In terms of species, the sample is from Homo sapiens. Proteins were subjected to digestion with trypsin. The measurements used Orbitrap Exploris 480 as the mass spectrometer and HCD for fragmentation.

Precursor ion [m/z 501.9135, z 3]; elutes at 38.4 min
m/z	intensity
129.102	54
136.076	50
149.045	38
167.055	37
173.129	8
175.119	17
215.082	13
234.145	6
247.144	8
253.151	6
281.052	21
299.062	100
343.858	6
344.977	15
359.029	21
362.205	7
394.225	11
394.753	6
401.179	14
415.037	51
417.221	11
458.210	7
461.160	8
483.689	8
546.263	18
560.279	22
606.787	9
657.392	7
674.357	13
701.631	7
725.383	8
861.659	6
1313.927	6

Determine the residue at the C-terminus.
That is arginine (R).

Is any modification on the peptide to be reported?
Yes, list oxidation on M4.

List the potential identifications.
1. KYYM(ox)DLKENQR: 0.99

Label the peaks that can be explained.
immonium Y = 136.08 | y1 = 175.12 | y6^2 = 394.23 | y3 = 417.22 | y4 = 546.26 | y9^2 = 606.79 | y5 = 674.36